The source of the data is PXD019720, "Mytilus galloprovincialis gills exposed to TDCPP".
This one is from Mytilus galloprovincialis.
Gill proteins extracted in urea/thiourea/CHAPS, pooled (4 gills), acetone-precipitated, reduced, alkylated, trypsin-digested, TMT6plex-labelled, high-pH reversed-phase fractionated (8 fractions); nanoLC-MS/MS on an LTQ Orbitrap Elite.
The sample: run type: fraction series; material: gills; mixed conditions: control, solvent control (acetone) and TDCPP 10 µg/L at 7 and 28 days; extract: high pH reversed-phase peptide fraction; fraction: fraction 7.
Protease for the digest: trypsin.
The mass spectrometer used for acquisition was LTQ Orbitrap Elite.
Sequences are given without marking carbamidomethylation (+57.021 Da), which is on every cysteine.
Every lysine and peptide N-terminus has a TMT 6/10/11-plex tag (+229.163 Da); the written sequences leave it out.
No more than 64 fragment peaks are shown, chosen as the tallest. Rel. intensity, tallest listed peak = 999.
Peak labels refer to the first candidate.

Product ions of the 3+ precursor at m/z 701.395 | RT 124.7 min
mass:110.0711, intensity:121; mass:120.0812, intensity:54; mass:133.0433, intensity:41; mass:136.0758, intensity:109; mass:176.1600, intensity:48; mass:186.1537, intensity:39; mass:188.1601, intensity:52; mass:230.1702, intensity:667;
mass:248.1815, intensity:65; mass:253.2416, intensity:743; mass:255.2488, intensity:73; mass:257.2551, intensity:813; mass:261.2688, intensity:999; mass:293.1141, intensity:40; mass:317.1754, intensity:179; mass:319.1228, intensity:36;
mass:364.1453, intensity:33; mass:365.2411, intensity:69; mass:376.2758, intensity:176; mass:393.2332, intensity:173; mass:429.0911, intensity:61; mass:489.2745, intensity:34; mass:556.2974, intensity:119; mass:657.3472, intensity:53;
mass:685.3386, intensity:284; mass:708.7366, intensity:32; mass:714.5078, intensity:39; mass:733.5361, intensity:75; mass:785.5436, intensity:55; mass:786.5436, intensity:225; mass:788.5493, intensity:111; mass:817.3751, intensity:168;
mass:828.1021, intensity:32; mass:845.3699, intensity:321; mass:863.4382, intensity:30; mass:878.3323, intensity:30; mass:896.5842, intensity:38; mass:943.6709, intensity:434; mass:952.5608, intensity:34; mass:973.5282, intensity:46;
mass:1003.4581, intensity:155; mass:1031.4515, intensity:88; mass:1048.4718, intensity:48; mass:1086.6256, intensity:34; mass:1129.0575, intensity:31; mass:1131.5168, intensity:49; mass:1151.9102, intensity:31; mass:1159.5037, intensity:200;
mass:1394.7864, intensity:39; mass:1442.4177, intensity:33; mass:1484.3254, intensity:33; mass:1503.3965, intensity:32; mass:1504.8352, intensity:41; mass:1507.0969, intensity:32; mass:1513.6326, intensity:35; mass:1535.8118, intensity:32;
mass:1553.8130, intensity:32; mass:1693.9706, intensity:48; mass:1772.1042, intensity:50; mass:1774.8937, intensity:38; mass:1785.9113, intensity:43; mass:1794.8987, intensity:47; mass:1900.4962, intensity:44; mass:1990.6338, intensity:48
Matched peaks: 133.0433 = imm C(cam) | 136.0758 = imm Y | 230.1702 = whole tag | 365.2411 = a1 | 376.2758 = y1 | 393.2332 = b1 | 556.2974 = b2 | 657.3472 = a3 | 685.3386 = b3 | 733.5361 = y2 | 817.3751 = a4 | 845.3699 = b4 | 943.6709 = y4 | 1003.4581 = a5 | 1031.4515 = b5 | 1131.5168 = a6 | 1159.5037 = b6
ID: YYECWQPLKK
Match probability: 99%
Other contenders: none close
Modified residues: only the fixed ones; Chemical formula: C91[13C]12H155N18[15N]3O23S; Share of listed intensity explained: 40%; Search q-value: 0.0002